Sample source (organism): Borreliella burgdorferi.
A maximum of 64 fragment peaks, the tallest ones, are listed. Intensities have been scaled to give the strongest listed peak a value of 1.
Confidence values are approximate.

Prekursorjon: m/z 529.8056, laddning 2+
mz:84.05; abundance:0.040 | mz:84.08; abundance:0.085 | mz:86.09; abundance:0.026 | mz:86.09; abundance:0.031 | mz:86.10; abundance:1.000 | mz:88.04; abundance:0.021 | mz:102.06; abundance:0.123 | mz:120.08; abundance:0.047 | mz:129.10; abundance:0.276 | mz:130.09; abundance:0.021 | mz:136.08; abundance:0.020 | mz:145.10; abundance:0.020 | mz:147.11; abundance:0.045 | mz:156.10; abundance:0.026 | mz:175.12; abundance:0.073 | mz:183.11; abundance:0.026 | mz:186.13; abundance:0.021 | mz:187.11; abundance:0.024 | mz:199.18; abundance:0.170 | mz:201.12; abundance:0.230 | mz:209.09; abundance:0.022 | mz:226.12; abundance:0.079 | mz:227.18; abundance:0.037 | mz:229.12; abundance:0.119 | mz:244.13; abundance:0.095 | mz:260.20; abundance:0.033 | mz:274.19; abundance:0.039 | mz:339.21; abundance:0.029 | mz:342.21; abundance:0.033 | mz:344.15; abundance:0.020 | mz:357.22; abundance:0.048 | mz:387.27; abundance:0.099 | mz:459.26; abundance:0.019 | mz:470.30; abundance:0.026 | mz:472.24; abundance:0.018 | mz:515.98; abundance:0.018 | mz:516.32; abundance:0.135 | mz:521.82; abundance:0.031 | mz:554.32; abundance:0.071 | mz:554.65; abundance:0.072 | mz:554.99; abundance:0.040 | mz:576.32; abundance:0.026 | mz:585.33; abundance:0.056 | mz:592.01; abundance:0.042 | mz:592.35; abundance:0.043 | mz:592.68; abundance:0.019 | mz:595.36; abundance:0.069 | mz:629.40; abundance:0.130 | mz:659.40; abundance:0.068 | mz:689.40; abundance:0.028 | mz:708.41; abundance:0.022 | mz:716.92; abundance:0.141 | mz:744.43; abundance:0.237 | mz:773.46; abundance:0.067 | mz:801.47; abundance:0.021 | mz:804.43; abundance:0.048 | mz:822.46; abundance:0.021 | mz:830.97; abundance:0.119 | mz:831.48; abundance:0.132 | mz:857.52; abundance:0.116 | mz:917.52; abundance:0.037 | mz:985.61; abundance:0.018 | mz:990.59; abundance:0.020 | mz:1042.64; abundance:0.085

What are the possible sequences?
KLN[Deamidated]DLDVLK
Confidence in the match: 85%

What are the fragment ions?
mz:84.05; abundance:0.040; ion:? | mz:84.08; abundance:0.085; ion:Imm-K-NH3 | mz:86.09; abundance:0.026; ion:? | mz:86.09; abundance:0.031; ion:? | mz:86.10; abundance:1.000; ion:Imm-L/I | mz:88.04; abundance:0.021; ion:Imm-D | mz:102.06; abundance:0.123; ion:? | mz:120.08; abundance:0.047; ion:? | mz:129.10; abundance:0.276; ion:y1-H2O | mz:130.09; abundance:0.021; ion:y1-NH3 | mz:136.08; abundance:0.020; ion:? | mz:145.10; abundance:0.020; ion:? | mz:147.11; abundance:0.045; ion:y1 | mz:156.10; abundance:0.026; ion:? | mz:175.12; abundance:0.073; ion:? | mz:183.11; abundance:0.026; ion:? | mz:186.13; abundance:0.021; ion:? | mz:187.11; abundance:0.024; ion:? | mz:199.18; abundance:0.170; ion:? | mz:201.12; abundance:0.230; ion:? | mz:209.09; abundance:0.022; ion:? | mz:226.12; abundance:0.079; ion:? | mz:227.18; abundance:0.037; ion:? | mz:229.12; abundance:0.119; ion:? | mz:244.13; abundance:0.095; ion:? | mz:260.20; abundance:0.033; ion:y2 | mz:274.19; abundance:0.039; ion:? | mz:339.21; abundance:0.029; ion:b3-H2O | mz:342.21; abundance:0.033; ion:? | mz:344.15; abundance:0.020; ion:int. LN[Deamidated]D | mz:357.22; abundance:0.048; ion:b3 | mz:387.27; abundance:0.099; ion:? | mz:459.26; abundance:0.019; ion:? | mz:470.30; abundance:0.026; ion:? | mz:472.24; abundance:0.018; ion:b4 | mz:515.98; abundance:0.018; ion:? | mz:516.32; abundance:0.135; ion:? | mz:521.82; abundance:0.031; ion:? | mz:554.32; abundance:0.071; ion:? | mz:554.65; abundance:0.072; ion:? | mz:554.99; abundance:0.040; ion:? | mz:576.32; abundance:0.026; ion:? | mz:585.33; abundance:0.056; ion:b5 | mz:592.01; abundance:0.042; ion:? | mz:592.35; abundance:0.043; ion:? | mz:592.68; abundance:0.019; ion:? | mz:595.36; abundance:0.069; ion:? | mz:629.40; abundance:0.130; ion:? | mz:659.40; abundance:0.068; ion:? | mz:689.40; abundance:0.028; ion:? | mz:708.41; abundance:0.022; ion:? | mz:716.92; abundance:0.141; ion:? | mz:744.43; abundance:0.237; ion:? | mz:773.46; abundance:0.067; ion:? | mz:801.47; abundance:0.021; ion:? | mz:804.43; abundance:0.048; ion:? | mz:822.46; abundance:0.021; ion:? | mz:830.97; abundance:0.119; ion:? | mz:831.48; abundance:0.132; ion:? | mz:857.52; abundance:0.116; ion:? | mz:917.52; abundance:0.037; ion:? | mz:985.61; abundance:0.018; ion:? | mz:990.59; abundance:0.020; ion:? | mz:1042.64; abundance:0.085; ion:?

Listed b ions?
b3, b4 and b5.

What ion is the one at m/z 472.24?
Identity of m/z 472.24: b4 - the first 4 residues (KLND), charge 1+.

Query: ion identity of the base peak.
Ion Imm-L/I is the peak at m/z 86.10: the immonium ion of leucine or isoleucine.